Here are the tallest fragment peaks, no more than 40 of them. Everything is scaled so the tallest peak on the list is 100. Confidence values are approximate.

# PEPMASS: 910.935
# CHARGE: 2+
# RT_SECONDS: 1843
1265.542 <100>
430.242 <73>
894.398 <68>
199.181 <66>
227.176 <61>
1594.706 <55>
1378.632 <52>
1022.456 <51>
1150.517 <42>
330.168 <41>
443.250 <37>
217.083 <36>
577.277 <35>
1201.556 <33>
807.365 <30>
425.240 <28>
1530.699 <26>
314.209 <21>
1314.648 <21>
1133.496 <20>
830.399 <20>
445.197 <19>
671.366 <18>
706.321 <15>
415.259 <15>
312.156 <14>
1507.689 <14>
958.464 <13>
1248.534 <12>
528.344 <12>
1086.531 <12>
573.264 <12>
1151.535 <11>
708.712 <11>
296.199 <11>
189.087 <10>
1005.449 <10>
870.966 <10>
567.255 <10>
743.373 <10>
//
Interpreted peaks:
ST internal: 189.087
a2: 199.181
SE internal: 217.083
b2: 227.176
b3-H2O: 296.199
LSE-H2O internal: 312.156
b3: 314.209
LSE internal: 330.168
a4: 415.259
b4-H2O: 425.240
y4: 430.242
b4: 443.250
SELD internal: 445.197
y10-NH3++: 567.255
y5: 577.277
b6: 671.366
y6: 706.321
y7-CH4SO: 743.373
y7: 807.365
y8-CH4SO: 830.399
y8: 894.398
y9-CH4SO: 958.464
y9: 1022.456
y10-NH3: 1133.496
y10: 1150.517
y11-NH3: 1248.534
y11: 1265.542
y12: 1378.632
y13: 1507.689
y14-CH4SO: 1530.699
y14: 1594.706
Peptide: LLSELDQQSTEM(+15.99)PRTG
Assignment confidence: 0.99
Next best: nothing close
Chemical formula: C74H125N21O30S
Intensity explained: 89%
Bonds covered: 11 of 15
Protein: Double-stranded RNA-binding protein Staufen homolog 1 (STAU1, O95793)
Taxon: Homo sapiens
Precursor neutral mass: 1819.855 Da

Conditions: Organism of origin: Homo sapiens. Fragmentation | HCD.